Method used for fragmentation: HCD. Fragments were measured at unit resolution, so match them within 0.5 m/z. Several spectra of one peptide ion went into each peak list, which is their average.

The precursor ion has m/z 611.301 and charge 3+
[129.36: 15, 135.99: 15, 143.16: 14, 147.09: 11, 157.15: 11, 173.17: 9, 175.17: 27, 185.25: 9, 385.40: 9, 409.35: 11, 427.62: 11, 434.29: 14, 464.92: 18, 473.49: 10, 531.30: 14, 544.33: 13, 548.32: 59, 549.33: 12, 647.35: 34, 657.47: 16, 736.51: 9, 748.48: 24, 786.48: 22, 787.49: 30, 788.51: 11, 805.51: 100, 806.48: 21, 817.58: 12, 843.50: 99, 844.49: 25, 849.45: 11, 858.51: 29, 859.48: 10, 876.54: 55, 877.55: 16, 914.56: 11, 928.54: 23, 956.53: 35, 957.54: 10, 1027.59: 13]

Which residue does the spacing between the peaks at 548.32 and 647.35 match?
A gap of 99.03 fits valine (V), residue mass 99.07.

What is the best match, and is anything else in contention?
SNRDALEGLAGTVNSGDR
Confidence: almost certain

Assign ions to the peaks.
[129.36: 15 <?>, 135.99: 15 <?>, 143.16: 14 <?>, 147.09: 11 <?>, 157.15: 11 <y1-H2O>, 173.17: 9 <?>, 175.17: 27 <y1>, 185.25: 9 <?>, 385.40: 9 <?>, 409.35: 11 <?>, 427.62: 11 <?>, 434.29: 14 <y4>, 464.92: 18 <?>, 473.49: 10 <?>, 531.30: 14 <y5-NH3>, 544.33: 13 <b5>, 548.32: 59 <y5>, 549.33: 12 <y5 isotope>, 647.35: 34 <y6>, 657.47: 16 <b6>, 736.51: 9 <?>, 748.48: 24 <y7>, 786.48: 22 <b7>, 787.49: 30 <y8-H2O>, 788.51: 11 <y8-H2O isotope>, 805.51: 100 <y8>, 806.48: 21 <y8 isotope>, 817.58: 12 <?>, 843.50: 99 <b8>, 844.49: 25 <b8 isotope>, 849.45: 11 <?>, 858.51: 29 <y9-H2O>, 859.48: 10 <y9-H2O isotope>, 876.54: 55 <y9>, 877.55: 16 <y9 isotope>, 914.56: 11 <?>, 928.54: 23 <?>, 956.53: 35 <b9>, 957.54: 10 <b9 isotope>, 1027.59: 13 <b10>]

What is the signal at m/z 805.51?
The annotation at m/z 805.51 is y8, which stands for the last 8 residues (GTVNSGDR), charge 1+.

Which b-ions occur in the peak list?
b5, b6, b7, b8, b9 and b10.

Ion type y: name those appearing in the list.
y1, y4, y5, y6, y7, y8 and y9.

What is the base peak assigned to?
What appears at m/z 805.51 is y8, namely the last 8 residues (GTVNSGDR), charge 1+.